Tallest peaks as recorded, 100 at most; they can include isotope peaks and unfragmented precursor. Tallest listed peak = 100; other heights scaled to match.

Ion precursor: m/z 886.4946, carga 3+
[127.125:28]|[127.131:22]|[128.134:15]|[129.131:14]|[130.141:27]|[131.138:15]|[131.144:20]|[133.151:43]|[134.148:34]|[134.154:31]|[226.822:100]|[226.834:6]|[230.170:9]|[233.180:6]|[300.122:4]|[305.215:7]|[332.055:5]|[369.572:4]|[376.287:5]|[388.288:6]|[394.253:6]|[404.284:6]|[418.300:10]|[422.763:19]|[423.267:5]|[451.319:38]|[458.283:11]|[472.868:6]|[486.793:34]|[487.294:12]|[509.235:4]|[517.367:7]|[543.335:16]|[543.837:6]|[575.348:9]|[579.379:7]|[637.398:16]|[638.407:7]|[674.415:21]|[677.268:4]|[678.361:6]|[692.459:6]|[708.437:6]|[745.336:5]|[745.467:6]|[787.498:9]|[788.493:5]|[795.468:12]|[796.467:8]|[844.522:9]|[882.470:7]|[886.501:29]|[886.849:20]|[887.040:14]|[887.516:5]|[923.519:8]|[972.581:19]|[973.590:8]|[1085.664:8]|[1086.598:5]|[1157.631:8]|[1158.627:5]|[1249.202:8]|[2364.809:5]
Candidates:
  (tmtpro)-QAAVLGAGIMGGGIAYQSAWK(tmtpro) (0.99)
Modified residues: a TMTpro tag on the N-terminus and a TMTpro tag on K21
Chemical formula: C108[13C]14H195N27[15N]4O32S
Theoretical neutral mass: 2656.4656 Da
Backbone bonds with an ion: 13 of 20
Neutral mass: 2656.462 Da
Order not shown by the fragments: Q1-A3, A7-G8, M10-I14
Explained peaks: 451.32 y1, 637.40 y2, 708.44 y3, 795.47 y4, 923.52 y5, 1086.60 y6, 1157.63 y7, 575.35 b3, 674.42 b4, 787.50 b5, 844.52 b6, 972.58 b8, 1085.66 b9, 886.50 p³⁺, 305.22 cleaved tag, 127.13 reporter, 127.13 reporter, 128.13 reporter, 129.13 reporter, 130.14 reporter, 131.14 reporter, 131.14 reporter, 133.15 reporter, 134.15 reporter, 134.15 reporter, 638.41 y2+i, 796.47 y4+i, 973.59 b8+i, 1158.63 y7+i

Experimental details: Proteins were subjected to digestion with trypsin. Spectra were acquired on Orbitrap Fusion Lumos.